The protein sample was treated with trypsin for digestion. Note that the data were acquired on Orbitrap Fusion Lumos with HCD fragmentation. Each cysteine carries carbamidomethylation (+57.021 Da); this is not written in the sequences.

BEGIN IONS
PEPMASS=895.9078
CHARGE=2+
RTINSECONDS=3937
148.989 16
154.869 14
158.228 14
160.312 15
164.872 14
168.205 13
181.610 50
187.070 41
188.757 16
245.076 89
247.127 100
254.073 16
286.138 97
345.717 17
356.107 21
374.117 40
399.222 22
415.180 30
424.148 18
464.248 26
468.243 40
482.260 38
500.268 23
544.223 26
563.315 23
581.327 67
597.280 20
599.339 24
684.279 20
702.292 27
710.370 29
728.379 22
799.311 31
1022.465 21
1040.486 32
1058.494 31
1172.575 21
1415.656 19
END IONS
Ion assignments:
y2 +LD	247.127
b2 +EG	187.070
b3 +V	286.138
b4 +I	399.222
b5 +T	500.268
b6 +V	599.339
b7 +E	728.379
b11	1058.494
b14 +LED	1415.656
b5-H2O	482.260
b6-H2O	581.327
b7-H2O	710.370
b11-H2O	1040.486
int ED	245.076
int EDE-H2O	356.107
int EDE	374.117
int GLED	415.180
Top candidate: EGVITVEDGTGLEDELD
Reliability: 0.99
Also possible: none
PTMs: none
Precursor error: -5.3 ppm
Matched intensity: 61%
Bonds covered: 9 of 16
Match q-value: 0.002
Order not fixed by the main ion series: E1-G2, D8-G11, L12-D14, L16-D17